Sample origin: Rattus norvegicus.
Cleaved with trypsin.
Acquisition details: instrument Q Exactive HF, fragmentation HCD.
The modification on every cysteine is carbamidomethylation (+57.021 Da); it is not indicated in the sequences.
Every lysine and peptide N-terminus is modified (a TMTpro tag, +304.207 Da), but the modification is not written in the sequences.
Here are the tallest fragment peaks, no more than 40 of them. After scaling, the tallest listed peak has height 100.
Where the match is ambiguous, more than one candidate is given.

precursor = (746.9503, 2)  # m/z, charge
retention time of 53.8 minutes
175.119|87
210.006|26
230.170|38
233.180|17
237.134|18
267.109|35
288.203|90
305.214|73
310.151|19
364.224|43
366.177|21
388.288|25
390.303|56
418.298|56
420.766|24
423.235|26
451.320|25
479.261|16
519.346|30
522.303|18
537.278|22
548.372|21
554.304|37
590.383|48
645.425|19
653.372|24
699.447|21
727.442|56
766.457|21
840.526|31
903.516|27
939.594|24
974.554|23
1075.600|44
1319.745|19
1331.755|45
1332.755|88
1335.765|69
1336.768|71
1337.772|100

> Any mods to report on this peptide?
No reportable modification.

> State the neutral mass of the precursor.
Take the m/z, subtract 1.00728, multiply what remains by 2, and you get 1491.886 Da.

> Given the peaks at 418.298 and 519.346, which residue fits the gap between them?
Taking the difference yields 101.048, in agreement with threonine (T), residue mass 101.048.

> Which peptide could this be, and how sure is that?
ITAHLVHELR
Est. probability: 99%
Other contenders: nothing close

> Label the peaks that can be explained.
288.203: y2
175.119: y1
305.214: tag ion
418.298: b1
390.303: a1
727.442: b4
590.383: b3
1075.600: y9
554.304: y4
267.109: int(HE)
840.526: b5
519.346: b2
903.516: y7
423.235: int(TAHL)
653.372: y5
939.594: b6
420.766: b5++
974.554: y8
537.278: y4-NH3
366.177: int(VHE)
766.457: y6
699.447: a4
310.151: int(TAH)
237.134: int(VH)
479.261: int(LVHE)

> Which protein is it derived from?
3-ketoacyl-CoA thiolase, mitochondrial (Acaa2, P13437), residues 361 to 370.